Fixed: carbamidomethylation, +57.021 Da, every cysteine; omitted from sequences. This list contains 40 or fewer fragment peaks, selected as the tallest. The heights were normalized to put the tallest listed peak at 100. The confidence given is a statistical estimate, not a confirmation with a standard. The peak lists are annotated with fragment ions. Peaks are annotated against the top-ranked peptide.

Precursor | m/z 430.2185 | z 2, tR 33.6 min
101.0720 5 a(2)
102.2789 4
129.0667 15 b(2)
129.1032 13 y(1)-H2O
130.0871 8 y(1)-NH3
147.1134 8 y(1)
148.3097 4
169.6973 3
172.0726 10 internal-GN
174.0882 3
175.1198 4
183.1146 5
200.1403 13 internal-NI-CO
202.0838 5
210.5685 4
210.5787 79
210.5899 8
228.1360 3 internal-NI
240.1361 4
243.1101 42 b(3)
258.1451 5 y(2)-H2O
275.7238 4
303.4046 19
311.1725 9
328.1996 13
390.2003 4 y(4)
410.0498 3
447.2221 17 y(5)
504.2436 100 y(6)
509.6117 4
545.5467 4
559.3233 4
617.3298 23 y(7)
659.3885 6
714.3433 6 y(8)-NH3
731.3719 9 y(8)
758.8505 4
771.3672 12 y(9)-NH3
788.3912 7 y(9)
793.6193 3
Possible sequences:
1. AGNIGGGGEK	high
Modifications: none
Elemental formula: C34H58N12O14
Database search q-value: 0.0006
Protein: Large ribosomal subunit protein uL3m (mRpL3, Q9VXQ0)
Position in protein: 253-262
Taxon: Drosophila melanogaster
Order not shown by the fragments: G7-E9

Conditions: Sample origin: Drosophila melanogaster. Digestion was done with trypsin. Fragmentation type: HCD.